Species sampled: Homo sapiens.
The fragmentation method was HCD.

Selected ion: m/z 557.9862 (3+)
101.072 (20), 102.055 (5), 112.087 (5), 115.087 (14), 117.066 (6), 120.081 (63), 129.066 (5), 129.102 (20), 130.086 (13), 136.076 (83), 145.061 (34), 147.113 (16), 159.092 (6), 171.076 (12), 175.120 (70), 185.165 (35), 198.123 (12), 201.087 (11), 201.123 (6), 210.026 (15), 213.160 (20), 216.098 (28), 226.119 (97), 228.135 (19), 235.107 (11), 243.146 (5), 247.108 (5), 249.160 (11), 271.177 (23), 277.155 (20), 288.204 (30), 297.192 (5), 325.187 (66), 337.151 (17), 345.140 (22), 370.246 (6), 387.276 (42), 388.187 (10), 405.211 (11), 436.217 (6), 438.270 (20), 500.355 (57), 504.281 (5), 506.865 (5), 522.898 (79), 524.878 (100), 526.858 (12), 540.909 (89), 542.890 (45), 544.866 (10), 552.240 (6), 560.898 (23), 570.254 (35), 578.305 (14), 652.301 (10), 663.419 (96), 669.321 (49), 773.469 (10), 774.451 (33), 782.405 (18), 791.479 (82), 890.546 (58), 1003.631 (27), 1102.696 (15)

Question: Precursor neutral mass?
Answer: 1670.937 Da, found by subtracting 1.00728 from the m/z and multiplying the difference by 3.

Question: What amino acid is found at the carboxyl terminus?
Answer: R, that is, arginine.

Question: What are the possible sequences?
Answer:
1) SGAEPQVLVQYLVLR (prob. 99%)

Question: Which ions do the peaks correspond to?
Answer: 101.072 (imm(Q)), 102.055 (imm(E)), 112.087 (imm(R-NH3)), 117.066 (a2), 129.066 (internal GA), 136.076 (imm(Y)), 145.061 (b2), 175.120 (y1), 185.165 (internal VL-CO), 198.123 (internal PQ-CO), 201.087 (internal AE), 213.160 (internal VL), 216.098 (b3), 226.119 (internal PQ), 228.135 (internal QV), 249.160 (internal YL-CO), 271.177 (y2-NH3), 277.155 (internal YL), 288.204 (y2), 325.187 (internal PQV), 345.140 (b4), 370.246 (y3-NH3), 387.276 (y3), 405.211 (internal QYL), 438.270 (internal PQVL), 500.355 (y4), 504.281 (internal LVQY), 552.240 (b6-H2O), 570.254 (b6), 663.419 (y5), 669.321 (b7), 774.451 (y6-NH3), 782.405 (b8), 791.479 (y6), 890.546 (y7), 1003.631 (y8), 1102.696 (y9)

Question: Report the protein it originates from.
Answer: Putative peptidyl-tRNA hydrolase PTRHD1 (PTRHD1, Q6GMV3), residues 18 to 32.

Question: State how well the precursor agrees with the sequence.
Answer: We calculate m/z 557.9858, so the error is +0.7 ppm.